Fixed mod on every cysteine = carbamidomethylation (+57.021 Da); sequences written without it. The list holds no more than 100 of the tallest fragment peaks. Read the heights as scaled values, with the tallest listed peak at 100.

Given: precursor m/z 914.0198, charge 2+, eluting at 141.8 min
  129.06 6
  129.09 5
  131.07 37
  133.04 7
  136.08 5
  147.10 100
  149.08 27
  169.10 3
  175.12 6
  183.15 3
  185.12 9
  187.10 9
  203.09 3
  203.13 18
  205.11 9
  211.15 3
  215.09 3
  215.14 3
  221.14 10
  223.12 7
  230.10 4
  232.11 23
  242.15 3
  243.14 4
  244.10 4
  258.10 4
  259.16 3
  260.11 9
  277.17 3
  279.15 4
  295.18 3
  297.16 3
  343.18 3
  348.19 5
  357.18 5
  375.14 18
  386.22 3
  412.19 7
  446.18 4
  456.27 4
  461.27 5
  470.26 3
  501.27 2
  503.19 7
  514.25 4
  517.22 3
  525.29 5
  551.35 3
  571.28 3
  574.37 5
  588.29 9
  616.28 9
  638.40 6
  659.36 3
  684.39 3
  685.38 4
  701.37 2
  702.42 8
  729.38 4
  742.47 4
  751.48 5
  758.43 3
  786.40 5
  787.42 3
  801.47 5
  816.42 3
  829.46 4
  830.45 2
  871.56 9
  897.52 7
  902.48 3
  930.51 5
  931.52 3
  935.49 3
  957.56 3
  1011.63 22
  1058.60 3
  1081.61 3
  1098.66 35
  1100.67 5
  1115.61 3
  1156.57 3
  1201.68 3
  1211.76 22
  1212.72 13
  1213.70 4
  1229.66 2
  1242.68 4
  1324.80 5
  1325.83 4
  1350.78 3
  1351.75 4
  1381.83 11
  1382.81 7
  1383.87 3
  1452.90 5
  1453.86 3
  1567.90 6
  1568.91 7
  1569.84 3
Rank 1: CVDAGLISPLVQLLNSK - very high, 99%
Mods: only the fixed ones; Molecular formula: C80H139N21O25S; Monoisotopic mass: 1825.9972 Da; Error: +15.2 ppm; Bond coverage: 12 of 16; Protein match: Rap1 GTPase-GDP dissociation stimulator 1 (RAP1GDS1, P52306); Protein positions: 85-101; Residues whose order the peaks leave open: C1-V2, P9-L10, N15-K17
Labelled peaks:
348.19	y3+
461.27	y4+
574.37	y5+
702.42	y6+
801.47	y7+
1011.63	y9+
1098.66	y10+
1211.76	y11+
1324.80	y12+
1381.83	y13+
1452.90	y14+
1567.90	y15+
260.11	b2+
375.14	b3+
446.18	b4+
503.19	b5+
616.28	b6+
729.38	b7+
684.39	y6-H2O+
685.38	y6-NH3+
1081.61	y10-NH3+
133.04	a1+
232.11	a2+
588.29	a6+
701.37	a7+
244.10	int. DAG
357.18	int. DAGL
1568.91	y15+ iso1

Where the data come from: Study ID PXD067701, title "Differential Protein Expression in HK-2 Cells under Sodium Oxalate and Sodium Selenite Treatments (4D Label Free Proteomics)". The sample material stems from Homo sapiens. Sample conditions: strain: HK-2; material: cells. The proteins underwent trypsin digestion. For these measurements the instrument was Q Exactive and fragmentation was done by HCD.